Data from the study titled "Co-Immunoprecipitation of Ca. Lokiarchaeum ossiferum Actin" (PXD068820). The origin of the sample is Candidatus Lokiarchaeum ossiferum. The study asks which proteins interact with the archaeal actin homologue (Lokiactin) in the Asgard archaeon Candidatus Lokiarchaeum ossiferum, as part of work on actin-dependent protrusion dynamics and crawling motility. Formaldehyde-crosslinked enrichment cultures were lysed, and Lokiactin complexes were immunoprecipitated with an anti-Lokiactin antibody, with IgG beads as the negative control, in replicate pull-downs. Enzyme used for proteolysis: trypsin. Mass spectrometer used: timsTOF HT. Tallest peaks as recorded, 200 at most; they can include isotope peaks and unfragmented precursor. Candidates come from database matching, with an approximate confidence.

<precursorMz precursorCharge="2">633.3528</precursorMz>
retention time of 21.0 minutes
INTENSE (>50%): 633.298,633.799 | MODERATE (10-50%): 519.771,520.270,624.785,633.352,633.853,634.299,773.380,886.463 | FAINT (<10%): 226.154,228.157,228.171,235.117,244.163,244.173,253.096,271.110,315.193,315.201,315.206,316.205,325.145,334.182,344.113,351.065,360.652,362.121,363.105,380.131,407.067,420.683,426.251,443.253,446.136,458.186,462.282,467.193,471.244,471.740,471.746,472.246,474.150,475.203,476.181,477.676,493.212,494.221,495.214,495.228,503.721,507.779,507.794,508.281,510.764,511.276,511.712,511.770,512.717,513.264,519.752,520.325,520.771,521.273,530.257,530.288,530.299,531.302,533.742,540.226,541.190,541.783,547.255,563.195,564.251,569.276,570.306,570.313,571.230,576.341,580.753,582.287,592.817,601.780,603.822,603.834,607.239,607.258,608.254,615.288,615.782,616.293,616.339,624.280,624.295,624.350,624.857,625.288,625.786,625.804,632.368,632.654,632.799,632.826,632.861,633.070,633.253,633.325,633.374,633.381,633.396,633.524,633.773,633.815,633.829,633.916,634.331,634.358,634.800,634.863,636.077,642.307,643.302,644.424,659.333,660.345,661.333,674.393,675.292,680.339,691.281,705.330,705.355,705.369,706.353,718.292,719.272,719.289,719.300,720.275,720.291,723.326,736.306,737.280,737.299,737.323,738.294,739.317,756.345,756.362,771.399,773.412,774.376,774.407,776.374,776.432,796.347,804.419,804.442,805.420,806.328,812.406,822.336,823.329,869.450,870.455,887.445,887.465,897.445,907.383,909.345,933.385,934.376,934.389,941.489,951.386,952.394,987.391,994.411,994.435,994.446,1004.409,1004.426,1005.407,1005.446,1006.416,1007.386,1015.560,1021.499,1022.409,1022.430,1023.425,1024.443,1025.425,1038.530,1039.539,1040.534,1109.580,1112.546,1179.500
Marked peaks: y9++ 519.771, prec++ 633.352, y9++ isotope 520.270, y9 1038.530, y7 804.419, y9++ 2nd isotope 520.771, y7 isotope 805.420, y6 705.355, y9 isotope 1039.539, b2 228.171, y8 941.489, y8++ 471.244, y9-H2O++ 510.764, y9++ 3rd isotope 521.273, prec-H2O++ 624.350, y9 2nd isotope 1040.534, y9-NH3 1021.499, y6 isotope 706.353, b4 462.282, prec-H2O++ isotope 624.857, y8++ isotope 471.746
Proposed peptide: KVPHVDVNTTR (prob. 0.75)